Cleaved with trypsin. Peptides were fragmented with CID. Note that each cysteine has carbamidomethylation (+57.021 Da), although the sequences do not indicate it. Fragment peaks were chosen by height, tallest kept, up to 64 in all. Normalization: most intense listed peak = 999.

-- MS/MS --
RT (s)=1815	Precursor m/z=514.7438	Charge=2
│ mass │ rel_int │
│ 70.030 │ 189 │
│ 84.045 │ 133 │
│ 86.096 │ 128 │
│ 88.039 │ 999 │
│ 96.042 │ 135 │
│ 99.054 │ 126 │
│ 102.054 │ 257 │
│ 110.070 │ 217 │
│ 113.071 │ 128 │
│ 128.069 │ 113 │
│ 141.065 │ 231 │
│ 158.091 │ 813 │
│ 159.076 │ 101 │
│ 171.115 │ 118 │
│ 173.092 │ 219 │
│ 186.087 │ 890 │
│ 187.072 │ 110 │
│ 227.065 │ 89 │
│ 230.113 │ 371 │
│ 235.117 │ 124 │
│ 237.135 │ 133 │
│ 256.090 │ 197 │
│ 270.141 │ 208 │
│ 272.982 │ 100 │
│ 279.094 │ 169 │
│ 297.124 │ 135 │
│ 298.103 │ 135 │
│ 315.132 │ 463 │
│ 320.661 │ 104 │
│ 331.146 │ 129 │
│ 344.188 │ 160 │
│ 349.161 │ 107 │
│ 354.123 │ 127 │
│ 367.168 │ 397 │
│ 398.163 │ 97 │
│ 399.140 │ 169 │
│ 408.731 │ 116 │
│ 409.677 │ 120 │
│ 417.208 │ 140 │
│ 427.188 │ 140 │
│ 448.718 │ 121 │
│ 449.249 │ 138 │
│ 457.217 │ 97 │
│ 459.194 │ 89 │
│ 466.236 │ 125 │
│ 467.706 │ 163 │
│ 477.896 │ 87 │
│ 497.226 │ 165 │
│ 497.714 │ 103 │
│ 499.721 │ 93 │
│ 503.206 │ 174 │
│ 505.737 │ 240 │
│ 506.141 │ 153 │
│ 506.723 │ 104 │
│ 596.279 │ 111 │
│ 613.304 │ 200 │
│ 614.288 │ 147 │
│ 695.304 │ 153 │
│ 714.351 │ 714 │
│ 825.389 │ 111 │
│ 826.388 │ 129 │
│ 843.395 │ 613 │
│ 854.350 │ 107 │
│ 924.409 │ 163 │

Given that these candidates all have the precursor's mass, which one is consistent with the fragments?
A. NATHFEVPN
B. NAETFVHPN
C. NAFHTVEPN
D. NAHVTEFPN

NAETFVHPN, listed as B. The matched b and y ions number 4 for A, 9 for B, 4 for C and 4 for D.

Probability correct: 0.99
Annotation: 84.045 [E-H2O immonium], 102.054 [E immonium], 110.070 [H immonium], 158.091 [a2], 186.087 [b2], 230.113 [y2], 235.117 [int(HP)], 237.135 [int(VH)], 297.124 [b3-H2O], 298.103 [b3-NH3], 315.132 [b3], 349.161 [y6-NH3++], 367.168 [y3], 398.163 [b4-H2O], 448.718 [b8++], 466.236 [y4], 505.737 [prec-H2O++], 596.279 [y5-NH3], 613.304 [y5], 714.351 [y6], 825.389 [y7-H2O], 826.388 [y7-NH3], 843.395 [y7]